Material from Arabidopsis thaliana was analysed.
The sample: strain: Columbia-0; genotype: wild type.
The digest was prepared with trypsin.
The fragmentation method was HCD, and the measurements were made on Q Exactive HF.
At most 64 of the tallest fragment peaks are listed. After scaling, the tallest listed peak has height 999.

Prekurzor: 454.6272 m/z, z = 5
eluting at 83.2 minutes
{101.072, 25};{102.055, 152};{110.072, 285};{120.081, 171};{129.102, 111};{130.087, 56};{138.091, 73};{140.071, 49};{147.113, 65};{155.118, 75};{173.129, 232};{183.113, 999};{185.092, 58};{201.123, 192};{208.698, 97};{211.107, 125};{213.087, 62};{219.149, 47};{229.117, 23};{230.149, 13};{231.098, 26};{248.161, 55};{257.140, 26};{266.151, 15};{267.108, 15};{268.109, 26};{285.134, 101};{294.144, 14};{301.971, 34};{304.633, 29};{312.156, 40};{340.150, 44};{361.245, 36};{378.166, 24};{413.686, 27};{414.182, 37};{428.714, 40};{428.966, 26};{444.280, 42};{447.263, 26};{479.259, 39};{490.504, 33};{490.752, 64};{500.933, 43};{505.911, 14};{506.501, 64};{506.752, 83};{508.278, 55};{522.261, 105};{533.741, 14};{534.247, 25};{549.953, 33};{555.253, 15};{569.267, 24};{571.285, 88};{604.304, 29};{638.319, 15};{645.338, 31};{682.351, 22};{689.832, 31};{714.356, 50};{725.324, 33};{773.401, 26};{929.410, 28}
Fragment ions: [(147.113, "y1 +K"), (248.161, "y2 +T"), (361.245, "y3 +L"), (508.278, "y4 +M[Oxidation]"), (645.338, "y5 +H"), (773.401, "y6 +Q"), (479.259, "y8^2 +AL"), (714.356, "y12^2"), (522.261, "y13^3 +H"), (571.285, "y14^3 +F"), (604.304, "y15^3 +V"), (229.117, "b2 +EV"), (129.102, "y1-H2O"), (130.087, "y1-NH3"), (230.149, "y2-H2O"), (444.280, "y4-CH4SO"), (447.263, "y8-CH4SO^2"), (211.107, "b2-H2O"), (340.150, "b3-H2O"), (102.055, "a1"), (201.123, "a2"), (101.072, "immonium Q"), (110.072, "immonium H"), (120.081, "immonium F")]
Proposed peptide: EVETVFHEFGHALQHM[Oxidation]LTK
Assignment confidence: 0.99
Modifications: oxidation on M16
Molecular formula: C102H153N27O30S
Share of listed intensity explained: 40%
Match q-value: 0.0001
Order not shown by the fragments: E1-V2, E3-T4, E8-H11, A12-L13